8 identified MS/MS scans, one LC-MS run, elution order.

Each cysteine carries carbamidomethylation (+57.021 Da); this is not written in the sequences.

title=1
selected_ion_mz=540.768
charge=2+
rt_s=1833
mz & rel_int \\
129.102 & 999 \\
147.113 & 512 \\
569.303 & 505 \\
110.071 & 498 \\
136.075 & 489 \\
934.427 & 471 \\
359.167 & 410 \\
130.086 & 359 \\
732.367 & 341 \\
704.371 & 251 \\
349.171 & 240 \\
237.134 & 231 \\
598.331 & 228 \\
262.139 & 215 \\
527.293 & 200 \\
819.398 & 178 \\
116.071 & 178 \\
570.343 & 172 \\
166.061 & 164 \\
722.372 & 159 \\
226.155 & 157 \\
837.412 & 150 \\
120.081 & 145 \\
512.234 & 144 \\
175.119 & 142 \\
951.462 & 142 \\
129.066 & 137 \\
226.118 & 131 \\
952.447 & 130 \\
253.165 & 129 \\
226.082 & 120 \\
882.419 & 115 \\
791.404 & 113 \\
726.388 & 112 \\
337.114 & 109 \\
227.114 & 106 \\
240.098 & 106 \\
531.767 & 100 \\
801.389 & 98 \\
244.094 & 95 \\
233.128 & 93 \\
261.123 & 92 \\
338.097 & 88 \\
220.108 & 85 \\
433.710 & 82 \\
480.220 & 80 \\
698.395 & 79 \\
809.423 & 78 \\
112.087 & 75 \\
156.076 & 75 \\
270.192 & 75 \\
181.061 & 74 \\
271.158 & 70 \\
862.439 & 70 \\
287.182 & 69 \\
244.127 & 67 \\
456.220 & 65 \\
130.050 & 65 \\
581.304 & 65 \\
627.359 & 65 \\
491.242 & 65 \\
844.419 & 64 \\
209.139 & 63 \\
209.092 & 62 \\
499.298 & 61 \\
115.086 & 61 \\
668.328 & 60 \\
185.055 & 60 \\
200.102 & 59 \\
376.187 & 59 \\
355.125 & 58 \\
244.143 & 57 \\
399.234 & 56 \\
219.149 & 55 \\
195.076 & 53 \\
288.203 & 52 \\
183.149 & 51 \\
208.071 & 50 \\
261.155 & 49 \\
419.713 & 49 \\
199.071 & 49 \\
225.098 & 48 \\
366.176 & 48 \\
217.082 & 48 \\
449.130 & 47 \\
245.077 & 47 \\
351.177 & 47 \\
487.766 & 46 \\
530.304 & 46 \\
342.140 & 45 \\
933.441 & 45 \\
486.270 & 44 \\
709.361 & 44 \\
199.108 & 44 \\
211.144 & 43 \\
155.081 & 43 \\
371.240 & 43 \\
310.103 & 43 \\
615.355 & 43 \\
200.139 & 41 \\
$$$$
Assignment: SRDPIYSN(+0.98)K [0.99]
Modified residues: deamidation on N8
Cleavages seen: 7 of 8
Peak labels:
m/z 147.113: y1
m/z 262.139: y2
m/z 349.171: y3
m/z 512.234: y4
m/z 722.372: y6
m/z 244.143: b2
m/z 359.167: b3
m/z 456.220: b4
m/z 569.303: b5
m/z 732.367: b6
m/z 819.398: b7
m/z 934.427: b8
m/z 129.102: y1-H2O
m/z 130.086: y1-NH3
m/z 244.127: y2-H2O
m/z 227.114: b2-NH3
m/z 342.140: b3-NH3
m/z 801.389: b7-H2O
m/z 704.371: a6
m/z 791.404: a7
m/z 531.767: precursor-H2O^2
m/z 112.087: Imm-R-NH3
m/z 136.075: Imm-Y

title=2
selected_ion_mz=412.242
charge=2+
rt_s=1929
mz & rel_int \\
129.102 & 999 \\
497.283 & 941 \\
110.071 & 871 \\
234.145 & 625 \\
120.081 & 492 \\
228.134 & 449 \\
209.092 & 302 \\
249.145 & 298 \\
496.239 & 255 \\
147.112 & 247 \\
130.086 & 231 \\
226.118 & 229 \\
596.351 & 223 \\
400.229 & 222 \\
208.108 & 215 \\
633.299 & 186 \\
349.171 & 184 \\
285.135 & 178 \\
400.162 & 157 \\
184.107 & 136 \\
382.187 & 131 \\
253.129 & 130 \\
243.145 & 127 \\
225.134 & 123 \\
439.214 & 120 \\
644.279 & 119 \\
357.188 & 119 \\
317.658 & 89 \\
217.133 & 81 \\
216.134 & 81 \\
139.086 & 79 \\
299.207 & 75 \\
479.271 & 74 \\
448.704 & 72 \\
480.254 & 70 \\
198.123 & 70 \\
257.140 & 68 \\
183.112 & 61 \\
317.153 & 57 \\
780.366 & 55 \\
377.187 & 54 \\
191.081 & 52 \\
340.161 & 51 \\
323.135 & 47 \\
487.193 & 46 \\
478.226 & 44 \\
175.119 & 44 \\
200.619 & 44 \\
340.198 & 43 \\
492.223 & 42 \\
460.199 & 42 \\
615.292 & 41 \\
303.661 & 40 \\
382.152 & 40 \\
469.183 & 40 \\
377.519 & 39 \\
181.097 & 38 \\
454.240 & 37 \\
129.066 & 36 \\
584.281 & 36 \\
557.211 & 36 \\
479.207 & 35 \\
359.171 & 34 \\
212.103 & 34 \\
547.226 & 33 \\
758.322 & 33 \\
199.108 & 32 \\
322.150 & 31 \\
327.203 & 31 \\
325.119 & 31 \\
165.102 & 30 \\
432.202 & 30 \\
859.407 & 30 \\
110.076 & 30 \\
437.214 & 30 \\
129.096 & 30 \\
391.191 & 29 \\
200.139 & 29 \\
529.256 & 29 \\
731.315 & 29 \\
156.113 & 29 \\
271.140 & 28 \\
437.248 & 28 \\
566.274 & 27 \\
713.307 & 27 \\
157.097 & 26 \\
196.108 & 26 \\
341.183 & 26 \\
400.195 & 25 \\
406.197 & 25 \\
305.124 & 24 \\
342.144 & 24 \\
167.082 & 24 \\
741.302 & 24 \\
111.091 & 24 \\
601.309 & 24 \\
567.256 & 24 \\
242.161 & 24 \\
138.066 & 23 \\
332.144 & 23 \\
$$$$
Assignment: AGVVPPGAR [0.98]
Modified residues: none
Cleavages seen: 5 of 8
Peak labels:
m/z 175.119: y1
m/z 400.229: y4
m/z 200.619: y4^2
m/z 497.283: y5
m/z 249.145: y5^2
m/z 596.351: y6
m/z 129.066: b2
m/z 228.134: b3
m/z 327.203: b4
m/z 480.254: y5-NH3
m/z 200.139: a3
m/z 299.207: a4
m/z 226.118: internal-PGA

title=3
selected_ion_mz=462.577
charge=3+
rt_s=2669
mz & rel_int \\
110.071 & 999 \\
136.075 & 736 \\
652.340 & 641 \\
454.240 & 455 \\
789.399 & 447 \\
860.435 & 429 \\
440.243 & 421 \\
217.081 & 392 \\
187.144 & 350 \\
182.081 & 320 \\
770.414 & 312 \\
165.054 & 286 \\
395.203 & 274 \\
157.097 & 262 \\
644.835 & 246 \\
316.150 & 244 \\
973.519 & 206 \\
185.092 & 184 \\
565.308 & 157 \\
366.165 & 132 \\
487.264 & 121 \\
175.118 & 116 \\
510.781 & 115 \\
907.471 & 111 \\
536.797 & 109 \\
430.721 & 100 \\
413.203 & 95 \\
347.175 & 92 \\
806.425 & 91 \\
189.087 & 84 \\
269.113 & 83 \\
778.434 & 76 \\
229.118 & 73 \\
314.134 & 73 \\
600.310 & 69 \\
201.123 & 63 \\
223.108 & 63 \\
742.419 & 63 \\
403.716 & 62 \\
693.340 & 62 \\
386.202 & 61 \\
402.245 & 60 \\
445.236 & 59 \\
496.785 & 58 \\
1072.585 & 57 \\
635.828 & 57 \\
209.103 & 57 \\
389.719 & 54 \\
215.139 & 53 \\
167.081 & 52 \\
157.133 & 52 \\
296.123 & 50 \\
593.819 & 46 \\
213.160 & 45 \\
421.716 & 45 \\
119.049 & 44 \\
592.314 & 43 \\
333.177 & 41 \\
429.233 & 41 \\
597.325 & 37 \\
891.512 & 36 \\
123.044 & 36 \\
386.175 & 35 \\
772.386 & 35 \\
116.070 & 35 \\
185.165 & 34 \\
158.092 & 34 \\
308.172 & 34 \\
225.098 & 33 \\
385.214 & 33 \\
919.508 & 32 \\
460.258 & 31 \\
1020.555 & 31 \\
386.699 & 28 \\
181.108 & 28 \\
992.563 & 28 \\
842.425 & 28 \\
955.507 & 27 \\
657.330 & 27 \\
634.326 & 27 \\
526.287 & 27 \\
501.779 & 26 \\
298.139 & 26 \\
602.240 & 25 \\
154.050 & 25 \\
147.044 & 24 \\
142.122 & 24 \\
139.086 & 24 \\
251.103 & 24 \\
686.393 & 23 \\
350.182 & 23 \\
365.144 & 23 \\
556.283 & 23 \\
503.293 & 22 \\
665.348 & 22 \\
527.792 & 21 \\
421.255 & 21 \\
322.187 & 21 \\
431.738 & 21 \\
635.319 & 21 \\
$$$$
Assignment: PSEVLAHSYNLR [0.99]
Modified residues: none
Cleavages seen: 10 of 11
Organism: Glycine max
Peak labels:
m/z 175.118: y1
m/z 402.245: y3
m/z 565.308: y4
m/z 652.340: y5
m/z 789.399: y6
m/z 395.203: y6^2
m/z 860.435: y7
m/z 430.721: y7^2
m/z 973.519: y8
m/z 487.264: y8^2
m/z 1072.585: y9
m/z 536.797: y9^2
m/z 644.835: y11^2
m/z 185.092: b2
m/z 314.134: b3
m/z 413.203: b4
m/z 526.287: b5
m/z 597.325: b6
m/z 158.092: y1-NH3
m/z 385.214: y3-NH3
m/z 634.326: y5-H2O
m/z 635.319: y5-NH3
m/z 386.202: y6-H2O^2
m/z 842.425: y7-H2O
m/z 421.716: y7-H2O^2
m/z 955.507: y8-H2O
m/z 527.792: y9-H2O^2
m/z 592.314: y10-H2O^2
m/z 635.828: y11-H2O^2
m/z 167.081: b2-H2O
m/z 296.123: b3-H2O
m/z 157.097: a2
m/z 181.108: internal-AH-CO
m/z 185.165: internal-VL-CO
m/z 189.087: internal-SE-CO
m/z 201.123: internal-EV-CO
m/z 209.103: internal-AH
m/z 213.160: internal-VL
m/z 217.081: internal-SE
m/z 223.108: internal-SY-CO
m/z 225.098: internal-HS
m/z 229.118: internal-EV
m/z 251.103: internal-SY
m/z 298.139: internal-SEV-H2O
m/z 316.150: internal-SEV
m/z 322.187: internal-LAH
m/z 365.144: internal-SYN
m/z 421.255: internal-VLAH
m/z 429.233: internal-SEVL
m/z 110.071: Imm-H
m/z 136.075: Imm-Y

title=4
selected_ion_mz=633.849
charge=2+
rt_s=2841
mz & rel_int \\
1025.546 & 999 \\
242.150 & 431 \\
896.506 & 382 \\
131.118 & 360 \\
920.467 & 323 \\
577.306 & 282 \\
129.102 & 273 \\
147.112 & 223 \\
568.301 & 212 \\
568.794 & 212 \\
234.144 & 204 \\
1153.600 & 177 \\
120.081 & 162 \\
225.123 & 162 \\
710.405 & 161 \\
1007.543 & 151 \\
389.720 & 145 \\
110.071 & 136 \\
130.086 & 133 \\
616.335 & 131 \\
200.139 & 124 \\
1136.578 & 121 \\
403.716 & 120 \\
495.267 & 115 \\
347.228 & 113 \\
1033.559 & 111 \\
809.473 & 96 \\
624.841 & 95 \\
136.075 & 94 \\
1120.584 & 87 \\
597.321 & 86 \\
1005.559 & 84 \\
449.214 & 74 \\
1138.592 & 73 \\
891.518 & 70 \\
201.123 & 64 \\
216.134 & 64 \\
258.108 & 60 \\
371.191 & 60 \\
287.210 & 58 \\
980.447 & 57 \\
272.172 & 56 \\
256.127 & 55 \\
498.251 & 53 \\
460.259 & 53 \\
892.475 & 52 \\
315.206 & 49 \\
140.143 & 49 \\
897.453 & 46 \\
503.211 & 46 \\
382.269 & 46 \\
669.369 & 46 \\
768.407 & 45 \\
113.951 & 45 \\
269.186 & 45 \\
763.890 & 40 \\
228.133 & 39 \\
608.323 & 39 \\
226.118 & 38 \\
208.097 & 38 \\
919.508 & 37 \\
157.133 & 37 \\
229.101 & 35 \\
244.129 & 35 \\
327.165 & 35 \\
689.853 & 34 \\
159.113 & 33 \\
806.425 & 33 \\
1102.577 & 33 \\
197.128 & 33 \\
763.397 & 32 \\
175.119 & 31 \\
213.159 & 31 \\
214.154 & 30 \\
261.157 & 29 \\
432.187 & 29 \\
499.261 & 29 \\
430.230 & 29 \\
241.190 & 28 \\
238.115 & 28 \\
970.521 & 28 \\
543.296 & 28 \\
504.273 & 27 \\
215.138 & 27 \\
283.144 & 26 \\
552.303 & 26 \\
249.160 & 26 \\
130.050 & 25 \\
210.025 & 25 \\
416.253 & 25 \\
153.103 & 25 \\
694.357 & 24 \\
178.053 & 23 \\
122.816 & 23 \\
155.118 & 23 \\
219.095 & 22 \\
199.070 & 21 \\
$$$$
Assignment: LQESVIVEISK, carrying a sodium ion in place of a proton (+21.982 Da) at an undetermined site [0.90]
Peak labels:
m/z 147.112: y1
m/z 234.144: y2
m/z 347.228: y3
m/z 498.251: y4
m/z 597.321: y5
m/z 710.405: y6
m/z 809.473: y7
m/z 896.506: y8
m/z 1025.546: y9
m/z 1153.600: y10
m/z 577.306: y10^2
m/z 242.150: b2
m/z 371.191: b3
m/z 920.467: b8
m/z 1033.559: b9
m/z 1120.584: b10
m/z 129.102: y1-H2O
m/z 130.086: y1-NH3
m/z 216.134: y2-H2O
m/z 1007.543: y9-H2O
m/z 504.273: y9-H2O^2
m/z 1136.578: y10-NH3
m/z 568.301: y10-H2O^2
m/z 568.794: y10-NH3^2
m/z 225.123: b2-NH3
m/z 1102.577: b10-H2O
m/z 214.154: a2
m/z 892.475: a8
m/z 1005.559: a9
m/z 624.841: precursor-H2O^2
m/z 201.123: internal-IS
m/z 213.159: internal-VI
m/z 258.108: internal-QE

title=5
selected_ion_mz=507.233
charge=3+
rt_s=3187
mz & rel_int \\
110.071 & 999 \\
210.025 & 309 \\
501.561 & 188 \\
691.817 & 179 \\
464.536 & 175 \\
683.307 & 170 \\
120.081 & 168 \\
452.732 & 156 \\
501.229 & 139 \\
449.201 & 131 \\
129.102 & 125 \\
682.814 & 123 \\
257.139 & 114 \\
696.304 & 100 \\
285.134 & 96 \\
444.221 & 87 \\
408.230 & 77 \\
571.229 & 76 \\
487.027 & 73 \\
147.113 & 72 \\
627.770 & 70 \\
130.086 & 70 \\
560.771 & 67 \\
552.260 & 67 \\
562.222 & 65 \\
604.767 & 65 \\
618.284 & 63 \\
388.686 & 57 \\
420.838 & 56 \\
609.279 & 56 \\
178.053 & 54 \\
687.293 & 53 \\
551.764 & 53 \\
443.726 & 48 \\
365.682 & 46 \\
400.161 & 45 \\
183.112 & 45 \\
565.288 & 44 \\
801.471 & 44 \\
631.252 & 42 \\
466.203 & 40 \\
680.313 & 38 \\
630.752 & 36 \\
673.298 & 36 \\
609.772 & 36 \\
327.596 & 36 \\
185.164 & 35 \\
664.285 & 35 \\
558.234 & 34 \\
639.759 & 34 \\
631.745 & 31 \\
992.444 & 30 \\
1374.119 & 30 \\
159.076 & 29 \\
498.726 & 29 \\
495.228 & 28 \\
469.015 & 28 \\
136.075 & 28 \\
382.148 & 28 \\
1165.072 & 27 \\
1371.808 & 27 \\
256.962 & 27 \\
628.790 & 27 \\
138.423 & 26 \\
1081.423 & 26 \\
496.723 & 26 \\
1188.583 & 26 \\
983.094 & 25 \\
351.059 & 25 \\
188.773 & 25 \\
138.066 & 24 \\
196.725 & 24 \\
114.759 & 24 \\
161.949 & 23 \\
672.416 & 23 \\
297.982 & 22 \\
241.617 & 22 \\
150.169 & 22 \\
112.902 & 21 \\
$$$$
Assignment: HFDSEVVFFNIK with a calcium ion in place of two protons (+37.947 Da) (unlocalised) [0.90]
Peak labels:
m/z 147.113: y1
m/z 560.771: y9^2
m/z 618.284: y10^2
m/z 691.817: y11^2
m/z 285.134: b2
m/z 400.161: b3
m/z 327.596: b5^2
m/z 630.752: b10^2
m/z 687.293: b11^2
m/z 129.102: y1-H2O
m/z 130.086: y1-NH3
m/z 551.764: y9-H2O^2
m/z 552.260: y9-NH3^2
m/z 609.279: y10-H2O^2
m/z 609.772: y10-NH3^2
m/z 682.814: y11-H2O^2
m/z 683.307: y11-NH3^2
m/z 382.148: b3-H2O
m/z 257.139: a2
m/z 501.229: precursor-H2O^3
m/z 501.561: precursor-NH3^3
m/z 110.071: Imm-H
m/z 120.081: Imm-F
m/z 631.252: b10^2 isotope

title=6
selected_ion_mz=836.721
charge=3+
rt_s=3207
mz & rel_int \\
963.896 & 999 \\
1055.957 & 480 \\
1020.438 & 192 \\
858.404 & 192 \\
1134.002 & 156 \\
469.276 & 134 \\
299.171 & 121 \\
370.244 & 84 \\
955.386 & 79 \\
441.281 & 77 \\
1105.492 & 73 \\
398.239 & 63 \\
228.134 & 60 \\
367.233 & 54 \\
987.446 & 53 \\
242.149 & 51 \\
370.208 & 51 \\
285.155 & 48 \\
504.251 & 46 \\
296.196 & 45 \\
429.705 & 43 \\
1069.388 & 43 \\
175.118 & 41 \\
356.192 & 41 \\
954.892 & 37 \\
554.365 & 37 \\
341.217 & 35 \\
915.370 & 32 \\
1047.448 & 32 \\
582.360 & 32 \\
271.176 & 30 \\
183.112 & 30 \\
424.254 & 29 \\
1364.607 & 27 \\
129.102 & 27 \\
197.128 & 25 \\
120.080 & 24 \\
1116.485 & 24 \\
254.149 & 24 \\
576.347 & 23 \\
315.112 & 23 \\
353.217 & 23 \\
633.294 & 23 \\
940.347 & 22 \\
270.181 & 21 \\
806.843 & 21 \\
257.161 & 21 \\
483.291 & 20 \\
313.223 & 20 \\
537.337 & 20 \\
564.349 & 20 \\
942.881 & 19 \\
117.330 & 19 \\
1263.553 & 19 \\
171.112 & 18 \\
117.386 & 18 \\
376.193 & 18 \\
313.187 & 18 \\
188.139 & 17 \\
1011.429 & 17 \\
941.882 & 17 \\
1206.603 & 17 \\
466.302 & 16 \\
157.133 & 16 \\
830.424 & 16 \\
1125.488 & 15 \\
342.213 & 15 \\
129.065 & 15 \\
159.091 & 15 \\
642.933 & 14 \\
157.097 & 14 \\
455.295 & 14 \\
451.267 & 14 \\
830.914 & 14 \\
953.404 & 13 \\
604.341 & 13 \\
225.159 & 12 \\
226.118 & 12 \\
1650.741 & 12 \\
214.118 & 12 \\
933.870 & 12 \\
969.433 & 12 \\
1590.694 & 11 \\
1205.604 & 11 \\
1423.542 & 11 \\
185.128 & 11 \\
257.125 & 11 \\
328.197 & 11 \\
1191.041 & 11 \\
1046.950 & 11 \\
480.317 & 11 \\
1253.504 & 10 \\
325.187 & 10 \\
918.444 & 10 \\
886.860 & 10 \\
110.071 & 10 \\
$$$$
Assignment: GALGVAIPGCPETFEEPQEQSNR with a sodium ion in place of a proton (+21.982 Da); the site is not settled [0.90]
Organism: Glycine max
Peak labels:
m/z 175.118: y1
m/z 376.193: y3
m/z 504.251: y4
m/z 633.294: y5
m/z 858.404: y7
m/z 429.705: y7^2
m/z 987.446: y8
m/z 1116.485: y9
m/z 1263.553: y10
m/z 1364.607: y11
m/z 806.843: y13^2
m/z 886.860: y14^2
m/z 915.370: y15^2
m/z 963.896: y16^2
m/z 1020.438: y17^2
m/z 1055.957: y18^2
m/z 1105.492: y19^2
m/z 1134.002: y20^2
m/z 129.065: b2
m/z 242.149: b3
m/z 299.171: b4
m/z 398.239: b5
m/z 469.276: b6
m/z 582.360: b7
m/z 1650.741: b16
m/z 969.433: y8-H2O
m/z 954.892: y16-H2O^2
m/z 955.386: y16-NH3^2
m/z 1011.429: y17-H2O^2
m/z 1046.950: y18-H2O^2
m/z 1047.448: y18-NH3^2
m/z 1125.488: y20-NH3^2
m/z 451.267: b6-H2O
m/z 564.349: b7-H2O
m/z 271.176: a4
m/z 370.244: a5
m/z 441.281: a6
m/z 554.365: a7
m/z 129.102: internal-GV-CO
m/z 157.097: internal-GV
m/z 157.133: internal-AL-CO
m/z 171.112: internal-LG
m/z 185.128: internal-AL
m/z 226.118: internal-PQ
m/z 228.134: internal-GVA
m/z 270.181: internal-LGV
m/z 315.112: internal-PGC
m/z 341.217: internal-ALGV
m/z 120.080: Imm-F

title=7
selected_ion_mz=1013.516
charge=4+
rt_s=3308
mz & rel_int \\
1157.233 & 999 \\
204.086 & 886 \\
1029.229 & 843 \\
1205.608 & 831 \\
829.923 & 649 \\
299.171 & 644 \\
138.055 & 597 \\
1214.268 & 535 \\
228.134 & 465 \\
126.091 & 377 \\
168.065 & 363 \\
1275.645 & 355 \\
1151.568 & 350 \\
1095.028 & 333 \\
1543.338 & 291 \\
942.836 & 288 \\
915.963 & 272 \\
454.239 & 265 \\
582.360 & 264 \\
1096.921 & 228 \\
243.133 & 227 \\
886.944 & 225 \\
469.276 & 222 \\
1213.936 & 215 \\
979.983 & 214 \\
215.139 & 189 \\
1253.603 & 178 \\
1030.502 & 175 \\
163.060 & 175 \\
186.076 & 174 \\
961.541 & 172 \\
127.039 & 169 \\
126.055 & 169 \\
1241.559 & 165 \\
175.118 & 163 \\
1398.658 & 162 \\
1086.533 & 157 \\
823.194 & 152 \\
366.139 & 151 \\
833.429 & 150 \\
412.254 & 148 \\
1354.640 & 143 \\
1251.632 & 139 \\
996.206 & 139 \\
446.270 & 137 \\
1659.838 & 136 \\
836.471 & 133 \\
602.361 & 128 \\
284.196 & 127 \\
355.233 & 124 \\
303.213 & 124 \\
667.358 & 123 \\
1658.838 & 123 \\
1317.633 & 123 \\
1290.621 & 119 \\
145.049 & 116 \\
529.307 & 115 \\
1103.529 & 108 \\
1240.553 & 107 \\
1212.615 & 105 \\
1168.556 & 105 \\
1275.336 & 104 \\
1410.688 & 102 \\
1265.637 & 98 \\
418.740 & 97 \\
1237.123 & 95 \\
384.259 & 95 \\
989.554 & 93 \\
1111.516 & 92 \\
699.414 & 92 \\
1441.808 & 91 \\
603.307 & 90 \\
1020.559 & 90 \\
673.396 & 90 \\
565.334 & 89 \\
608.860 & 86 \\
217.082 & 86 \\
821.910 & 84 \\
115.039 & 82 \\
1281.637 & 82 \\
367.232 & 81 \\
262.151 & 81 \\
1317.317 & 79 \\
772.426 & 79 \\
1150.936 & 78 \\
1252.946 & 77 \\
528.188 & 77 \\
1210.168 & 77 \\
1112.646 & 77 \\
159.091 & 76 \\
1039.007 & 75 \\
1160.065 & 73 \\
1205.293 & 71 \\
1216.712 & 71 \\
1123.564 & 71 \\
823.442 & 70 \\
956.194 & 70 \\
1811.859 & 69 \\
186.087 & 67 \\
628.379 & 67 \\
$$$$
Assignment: LNALK(+42.01)PDNRIESEGGLIETWNPNNKPFQCAGVALSR [0.90]
Modified residues: acetylation on K5
Cleavages seen: 19 of 35
Organism: Glycine max
Peak labels:
m/z 175.118: y1
m/z 262.151: y2
m/z 446.270: y4
m/z 602.361: y6
m/z 673.396: y7
m/z 833.429: y8
m/z 1205.608: y11
m/z 603.307: y11^2
m/z 667.358: y12^2
m/z 1658.838: y15
m/z 829.923: y15^2
m/z 886.944: y16^2
m/z 979.983: y17^2
m/z 1030.502: y18^2
m/z 1095.028: y19^2
m/z 1151.568: y20^2
m/z 1086.533: y29^3
m/z 1157.233: y31^3
m/z 1213.936: y32^3
m/z 1251.632: y33^3
m/z 228.134: b2
m/z 299.171: b3
m/z 412.254: b4
m/z 582.360: b5
m/z 565.334: b5-NH3
m/z 1237.123: b22-NH3^2
m/z 384.259: a4
m/z 284.196: internal-GLI
m/z 355.233: internal-ALK(+42.01)
m/z 454.239: internal-PNNK
m/z 469.276: internal-NALK(+42.01)
m/z 126.091: Imm-K(ac)-NH3
m/z 159.091: Imm-W
m/z 1214.268: y32^3 isotope
m/z 1659.838: y15 isotope

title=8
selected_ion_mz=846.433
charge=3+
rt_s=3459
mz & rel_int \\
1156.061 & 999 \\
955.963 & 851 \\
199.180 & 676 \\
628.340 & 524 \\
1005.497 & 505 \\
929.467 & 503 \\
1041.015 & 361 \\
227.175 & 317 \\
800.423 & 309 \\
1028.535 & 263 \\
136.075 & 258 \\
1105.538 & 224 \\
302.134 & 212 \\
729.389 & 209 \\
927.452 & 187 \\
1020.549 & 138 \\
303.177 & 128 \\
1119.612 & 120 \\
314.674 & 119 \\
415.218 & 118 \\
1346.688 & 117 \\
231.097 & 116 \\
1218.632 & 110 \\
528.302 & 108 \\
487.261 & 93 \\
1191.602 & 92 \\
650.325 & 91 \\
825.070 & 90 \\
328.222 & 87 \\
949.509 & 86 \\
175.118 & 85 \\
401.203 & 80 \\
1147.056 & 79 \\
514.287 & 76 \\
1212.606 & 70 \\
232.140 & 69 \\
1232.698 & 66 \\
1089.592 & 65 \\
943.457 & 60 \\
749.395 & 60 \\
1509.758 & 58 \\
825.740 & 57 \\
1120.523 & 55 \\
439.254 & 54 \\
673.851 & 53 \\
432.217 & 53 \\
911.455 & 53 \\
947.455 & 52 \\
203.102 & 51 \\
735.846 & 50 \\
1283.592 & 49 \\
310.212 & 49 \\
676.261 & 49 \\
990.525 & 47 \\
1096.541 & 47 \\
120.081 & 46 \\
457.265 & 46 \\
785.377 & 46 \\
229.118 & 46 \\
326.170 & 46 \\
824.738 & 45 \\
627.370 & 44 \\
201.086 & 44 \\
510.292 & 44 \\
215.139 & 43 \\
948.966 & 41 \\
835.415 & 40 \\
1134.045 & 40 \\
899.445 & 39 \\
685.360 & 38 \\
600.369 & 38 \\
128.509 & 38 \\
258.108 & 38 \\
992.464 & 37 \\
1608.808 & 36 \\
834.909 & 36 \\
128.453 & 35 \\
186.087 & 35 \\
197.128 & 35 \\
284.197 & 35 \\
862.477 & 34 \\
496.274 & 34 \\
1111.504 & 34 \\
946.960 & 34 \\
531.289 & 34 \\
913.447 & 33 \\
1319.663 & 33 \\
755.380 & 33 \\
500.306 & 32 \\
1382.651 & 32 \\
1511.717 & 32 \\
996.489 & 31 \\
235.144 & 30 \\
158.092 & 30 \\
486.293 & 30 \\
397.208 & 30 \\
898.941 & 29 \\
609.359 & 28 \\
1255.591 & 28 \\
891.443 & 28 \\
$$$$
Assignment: IITEAVGGQVVEQYVEATPVEAGR with a sodium ion in place of a proton (+21.982 Da) (unlocalised) [0.90]
Peak labels:
m/z 175.118: y1
m/z 232.140: y2
m/z 303.177: y3
m/z 432.217: y4
m/z 531.289: y5
m/z 628.340: y6
m/z 314.674: y6^2
m/z 729.389: y7
m/z 800.423: y8
m/z 929.467: y9
m/z 1028.535: y10
m/z 1191.602: y11
m/z 1319.663: y12
m/z 735.846: y13^2
m/z 785.377: y14^2
m/z 834.909: y15^2
m/z 898.941: y16^2
m/z 927.452: y17^2
m/z 955.963: y18^2
m/z 1005.497: y19^2
m/z 1041.015: y20^2
m/z 1105.538: y21^2
m/z 1156.061: y22^2
m/z 1212.606: y23^2
m/z 227.175: b2
m/z 328.222: b3
m/z 457.265: b4
m/z 528.302: b5
m/z 627.370: b6
m/z 1218.632: b12
m/z 1346.688: b13
m/z 1509.758: b14
m/z 1608.808: b15
m/z 158.092: y1-NH3
m/z 911.455: y9-H2O
m/z 946.960: y18-H2O^2
m/z 947.455: y18-NH3^2
m/z 996.489: y19-H2O^2
m/z 1096.541: y21-H2O^2
m/z 1147.056: y22-H2O^2
m/z 310.212: b3-H2O
m/z 439.254: b4-H2O
m/z 510.292: b5-H2O
m/z 609.359: b6-H2O
m/z 199.180: a2
m/z 500.306: a5
m/z 186.087: internal-GQ
m/z 197.128: internal-PV
m/z 201.086: internal-EA
m/z 203.102: internal-TE-CO
m/z 215.139: internal-IT
m/z 229.118: internal-VE
m/z 231.097: internal-TE
m/z 258.108: internal-EAG
m/z 302.134: internal-TEA
m/z 326.170: internal-PVE
m/z 397.208: internal-PVEA
m/z 401.203: internal-TEAV
m/z 415.218: internal-ITEA
m/z 136.075: Imm-Y
m/z 835.415: y15^2 isotope
m/z 899.445: y16^2 isotope

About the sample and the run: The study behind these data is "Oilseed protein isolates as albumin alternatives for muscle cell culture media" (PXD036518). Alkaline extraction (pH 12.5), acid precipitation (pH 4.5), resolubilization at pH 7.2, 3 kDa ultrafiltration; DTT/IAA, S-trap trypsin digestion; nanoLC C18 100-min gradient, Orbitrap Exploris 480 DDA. Conditions of this sample: organism: Glycine max; material: soybean protein isolate; extract: alkaline extraction, acid precipitation, soluble at pH 7.2, ultrafiltration 3 kDa. Enzyme: trypsin. Tandem mass spectra were obtained on Orbitrap Exploris 480 by means of HCD fragmentation.